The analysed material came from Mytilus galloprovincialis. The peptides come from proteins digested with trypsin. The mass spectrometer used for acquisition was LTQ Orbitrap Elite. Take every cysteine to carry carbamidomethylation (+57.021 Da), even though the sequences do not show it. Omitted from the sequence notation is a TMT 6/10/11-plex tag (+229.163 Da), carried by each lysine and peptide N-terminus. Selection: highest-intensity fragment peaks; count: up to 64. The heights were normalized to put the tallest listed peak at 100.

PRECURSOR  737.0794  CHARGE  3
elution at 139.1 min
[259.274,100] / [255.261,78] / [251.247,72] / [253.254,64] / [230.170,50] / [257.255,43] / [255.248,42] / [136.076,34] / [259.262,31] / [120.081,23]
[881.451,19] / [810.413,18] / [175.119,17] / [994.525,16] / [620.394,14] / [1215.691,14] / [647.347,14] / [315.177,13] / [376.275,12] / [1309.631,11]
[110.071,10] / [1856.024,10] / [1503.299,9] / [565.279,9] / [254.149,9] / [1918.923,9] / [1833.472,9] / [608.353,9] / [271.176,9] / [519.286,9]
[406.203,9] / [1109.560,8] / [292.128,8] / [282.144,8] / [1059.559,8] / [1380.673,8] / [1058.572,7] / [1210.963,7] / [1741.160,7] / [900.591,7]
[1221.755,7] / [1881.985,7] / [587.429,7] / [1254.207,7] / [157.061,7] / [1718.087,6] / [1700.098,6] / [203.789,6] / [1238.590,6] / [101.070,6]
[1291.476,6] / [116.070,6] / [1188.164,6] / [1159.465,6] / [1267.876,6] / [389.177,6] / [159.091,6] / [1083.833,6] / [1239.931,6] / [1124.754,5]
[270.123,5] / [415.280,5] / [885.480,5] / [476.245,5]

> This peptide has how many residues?
Number of residues: 16.

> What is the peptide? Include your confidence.
KLEAAEDIAYQLSGSR, 99%

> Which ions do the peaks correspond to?
101.070: imm Q, 136.076: imm Y, 175.119: y1, 230.170: tag ion, 315.177: y6-H2O++, 389.177: y4-NH3, 406.203: y4, 415.280: b3++, 519.286: y5, 587.429: b1, 608.353: b7++, 647.347: y6, 810.413: y7, 881.451: y8, 900.591: b4, 994.525: y9, 1109.560: y10, 1215.691: b7, 1238.590: y11, 1309.631: y12, 1380.673: y13

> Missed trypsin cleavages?
Total missed: 1 (after K1).

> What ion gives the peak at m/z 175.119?
The peak at m/z 175.119 belongs to y1, i.e. the last residue (R), charge 1+.

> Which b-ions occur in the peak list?
b1, b3, b4 and b7.

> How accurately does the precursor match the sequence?
Taking 737.0791 as the calculated m/z, the error equals +0.4 ppm.